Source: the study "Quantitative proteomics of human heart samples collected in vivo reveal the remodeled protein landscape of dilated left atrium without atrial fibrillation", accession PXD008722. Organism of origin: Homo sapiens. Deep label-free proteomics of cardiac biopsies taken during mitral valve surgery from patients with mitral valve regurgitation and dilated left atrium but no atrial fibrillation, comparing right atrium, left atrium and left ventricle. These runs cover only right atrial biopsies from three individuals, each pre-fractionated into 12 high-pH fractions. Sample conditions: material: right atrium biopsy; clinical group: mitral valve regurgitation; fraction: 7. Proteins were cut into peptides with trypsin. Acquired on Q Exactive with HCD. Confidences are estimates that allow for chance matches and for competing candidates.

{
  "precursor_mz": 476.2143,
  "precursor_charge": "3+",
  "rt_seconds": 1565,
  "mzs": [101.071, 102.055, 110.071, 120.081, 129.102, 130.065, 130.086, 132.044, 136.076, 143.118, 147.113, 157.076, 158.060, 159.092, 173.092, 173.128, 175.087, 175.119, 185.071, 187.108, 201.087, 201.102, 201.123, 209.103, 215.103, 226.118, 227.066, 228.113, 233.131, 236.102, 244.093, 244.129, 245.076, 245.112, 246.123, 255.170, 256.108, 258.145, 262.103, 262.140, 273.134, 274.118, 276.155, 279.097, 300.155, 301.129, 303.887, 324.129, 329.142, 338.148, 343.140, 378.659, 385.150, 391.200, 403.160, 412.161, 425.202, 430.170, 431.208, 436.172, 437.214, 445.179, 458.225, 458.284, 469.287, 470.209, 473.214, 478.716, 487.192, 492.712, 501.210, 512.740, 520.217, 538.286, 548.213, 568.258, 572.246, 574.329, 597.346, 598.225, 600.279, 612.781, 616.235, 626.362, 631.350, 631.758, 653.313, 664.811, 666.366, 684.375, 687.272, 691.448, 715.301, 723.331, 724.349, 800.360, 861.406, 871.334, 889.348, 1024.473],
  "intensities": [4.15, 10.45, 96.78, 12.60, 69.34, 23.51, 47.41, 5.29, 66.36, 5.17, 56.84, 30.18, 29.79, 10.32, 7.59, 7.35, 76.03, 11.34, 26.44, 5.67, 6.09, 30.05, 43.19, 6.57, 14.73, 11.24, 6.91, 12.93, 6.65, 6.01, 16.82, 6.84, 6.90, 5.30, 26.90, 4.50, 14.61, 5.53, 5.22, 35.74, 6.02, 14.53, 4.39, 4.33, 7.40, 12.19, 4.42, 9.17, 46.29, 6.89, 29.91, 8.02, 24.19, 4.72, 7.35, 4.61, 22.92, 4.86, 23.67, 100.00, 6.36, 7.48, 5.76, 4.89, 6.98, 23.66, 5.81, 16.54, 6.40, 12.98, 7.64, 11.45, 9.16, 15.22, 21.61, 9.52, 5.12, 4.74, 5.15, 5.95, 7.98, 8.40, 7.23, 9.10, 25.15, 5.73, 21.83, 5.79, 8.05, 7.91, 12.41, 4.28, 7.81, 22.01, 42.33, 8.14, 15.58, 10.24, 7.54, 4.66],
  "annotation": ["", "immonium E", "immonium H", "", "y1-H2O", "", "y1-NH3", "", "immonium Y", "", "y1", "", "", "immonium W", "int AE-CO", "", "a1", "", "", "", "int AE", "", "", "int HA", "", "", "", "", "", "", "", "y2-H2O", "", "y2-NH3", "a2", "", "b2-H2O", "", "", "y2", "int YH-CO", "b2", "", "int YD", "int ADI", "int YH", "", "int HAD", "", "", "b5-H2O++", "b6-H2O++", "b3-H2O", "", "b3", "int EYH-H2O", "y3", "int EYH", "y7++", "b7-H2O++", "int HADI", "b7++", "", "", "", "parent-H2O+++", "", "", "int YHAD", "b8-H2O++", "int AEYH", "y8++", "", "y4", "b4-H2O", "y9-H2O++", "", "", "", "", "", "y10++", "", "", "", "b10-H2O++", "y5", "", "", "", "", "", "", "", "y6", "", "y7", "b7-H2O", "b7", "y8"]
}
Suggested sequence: W[Oxidation]AEYHADIYDK (90%)
Chemical formula: C66H87N15O21; Bond coverage: 10 of 10; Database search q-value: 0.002; Protein: 14 kDa phosphohistidine phosphatase (PHPT1, Q9NRX4); Protein positions: 49-59; Measured neutral mass: 1425.621 Da; Residues whose order the peaks leave open: none